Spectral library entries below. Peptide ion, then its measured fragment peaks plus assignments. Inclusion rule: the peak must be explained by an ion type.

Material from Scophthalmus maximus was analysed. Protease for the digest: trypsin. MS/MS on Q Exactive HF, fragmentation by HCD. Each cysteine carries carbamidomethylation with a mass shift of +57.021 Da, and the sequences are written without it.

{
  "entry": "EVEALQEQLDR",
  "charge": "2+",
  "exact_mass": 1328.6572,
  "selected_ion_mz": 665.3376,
  "mz_values": [175.1194,201.1233,211.1077,229.1182,290.1462,340.1511,358.1610,411.1882,429.2005,531.2870,660.3321,771.3640,788.3829,901.4748,954.5079,972.5136,1101.5529],
  "intensity_values": [0.32,0.77,0.28,0.28,0.15,0.46,0.20,0.34,0.13,0.28,0.62,0.24,1.00,0.66,0.18,0.63,0.69],
  "annotation": ["y1","a2","b2-H2O","b2","y2","b3-H2O","b3","b4-H2O","b4","y4","y5","y6-NH3","y6","y7","y8-H2O","y8","y9"]
}
Certainty: very strong

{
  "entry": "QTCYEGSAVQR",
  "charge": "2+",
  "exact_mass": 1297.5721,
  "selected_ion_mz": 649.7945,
  "mz_values": [133.0430,136.0757,175.1188,202.1186,212.1030,213.0862,230.1136,262.0855,265.1201,286.1503,293.1127,296.1065,303.1776,324.1010,350.1335,372.1340,373.1173,390.1450,402.2455,453.1437,473.2833,526.2339,536.1793,560.3156,599.3275,600.3150,617.3364,640.7875,664.2374,722.2448,728.3685,746.3789,879.3252,891.4286,909.4424,978.4061,1051.4719,1052.4491,1069.4729,1152.5125,1170.5217],
  "intensity_values": [0.22,0.16,0.11,0.09,0.12,0.05,0.12,0.03,0.02,0.03,0.07,0.08,0.11,0.04,0.02,0.06,0.22,0.04,0.07,0.04,0.10,0.03,0.06,0.11,0.02,0.02,0.81,1.00,0.04,0.01,0.08,0.61,0.02,0.03,0.48,0.02,0.01,0.03,0.49,0.02,0.08],
  "annotation": ["immonium C(cam)","immonium Y","y1","a2","b2-H2O","b2-NH3","b2","TC internal","YE-CO internal","y2-NH3","YE internal","CY-CO internal","y2","CY internal","YEG internal","b3-H2O","b3-NH3","b3","y3","CYE internal","y4","y9-H2O 2+","b4-NH3","y5","y6-H2O","y6-NH3","y6","precursor-H2O 2+","b5-H2O","b6-NH3","y7-H2O","y7","b8-H2O","y8-H2O","y8","b9-H2O","y9-H2O","y9-NH3","y9","y10-H2O","y10"]
}
Certainty: very strong

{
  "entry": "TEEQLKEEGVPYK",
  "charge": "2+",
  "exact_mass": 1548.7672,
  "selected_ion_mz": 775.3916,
  "mz_values": [129.1022,130.0862,147.1127,203.1026,231.0977,233.1284,240.0982,258.1089,261.1235,310.1761,360.1404,389.2188,407.2288,488.1986,506.2963,563.3217,573.2887,583.2736,584.2579,586.8193,587.3140,595.8235,601.2825,651.3376,660.3457,692.3616,724.8655,766.8848,803.3935,821.4040,858.4227,949.4993,987.4633,1044.4865,1062.5820,1115.5575,1125.5396,1143.5535,1173.6145,1190.6412,1319.6853,1403.6753],
  "intensity_values": [0.13,0.09,0.24,0.13,0.21,0.12,0.03,0.06,0.13,0.13,0.10,0.05,1.00,0.15,0.03,0.08,0.05,0.03,0.02,0.04,0.07,0.04,0.12,0.09,0.25,0.08,0.07,0.08,0.03,0.18,0.06,0.29,0.08,0.09,0.18,0.07,0.07,0.42,0.03,0.08,0.09,0.04],
  "annotation": ["y1-H2O","y1-NH3","y1","a2","b2","PY-CO internal","EQ-H2O internal","EQ internal","PY internal","y2","b3","y3-H2O","y3","b4","y4","y5","a5","b5-H2O","b5-NH3","y10-H2O 2+","y10-NH3 2+","y10 2+","b5","y11-H2O 2+","y11 2+","y6","y12 2+","precursor-NH3 2+","y7-H2O","y7","b7","y8","b8","b9","y9","a10","b10-H2O","b10","y10-NH3","y10","y11","b12"]
}
Certainty: very strong